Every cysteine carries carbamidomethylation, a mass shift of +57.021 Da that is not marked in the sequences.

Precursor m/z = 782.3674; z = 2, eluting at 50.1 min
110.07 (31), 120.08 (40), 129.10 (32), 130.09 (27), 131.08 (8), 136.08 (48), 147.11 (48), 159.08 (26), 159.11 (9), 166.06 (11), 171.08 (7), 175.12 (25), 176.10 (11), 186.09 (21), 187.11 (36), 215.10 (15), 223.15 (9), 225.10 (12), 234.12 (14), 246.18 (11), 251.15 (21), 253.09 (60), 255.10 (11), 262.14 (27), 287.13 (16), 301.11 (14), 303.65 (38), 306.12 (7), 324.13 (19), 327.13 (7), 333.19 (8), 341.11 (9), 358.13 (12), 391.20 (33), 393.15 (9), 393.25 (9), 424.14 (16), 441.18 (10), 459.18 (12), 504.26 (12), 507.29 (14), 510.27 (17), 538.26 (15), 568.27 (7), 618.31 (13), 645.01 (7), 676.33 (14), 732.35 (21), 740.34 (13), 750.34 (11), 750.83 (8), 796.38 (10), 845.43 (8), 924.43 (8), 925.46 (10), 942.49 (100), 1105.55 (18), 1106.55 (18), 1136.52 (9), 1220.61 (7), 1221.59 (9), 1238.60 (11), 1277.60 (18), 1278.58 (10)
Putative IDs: {"TGQGDYPLNNELDK": 0.99}
Mods: none | Elemental formula: C66H102N18O26 | Calculated mass: 1562.7213 Da | Mass error: -0.7 ppm | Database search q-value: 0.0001 | Observed mass: 1562.720 Da
Explained peaks: y1-18 at 129.10 | y1-17 at 130.09 | a2 at 131.08 | imm(Y) at 136.08 | y1 at 147.11 | b2 at 159.08 | y2 at 262.14 | b3 at 287.13 | internal QGD at 301.11 | b4-17 at 327.13 | internal NNE at 358.13 | b5 at 459.18 | y4 at 504.26 | internal PLNNE at 568.27 | y5 at 618.31 | y6 at 732.35 | y7 at 845.43 | y8-17 at 925.46 | y8 at 942.49 | y9 at 1105.55 | y9 isotope at 1106.55 | y11 at 1277.60

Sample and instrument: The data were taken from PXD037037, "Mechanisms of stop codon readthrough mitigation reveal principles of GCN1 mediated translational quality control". Species listed for the study: Caenorhabditis elegans and Homo sapiens. The sample was digested using trypsin. Acquisition details: instrument Q Exactive HF, fragmentation HCD.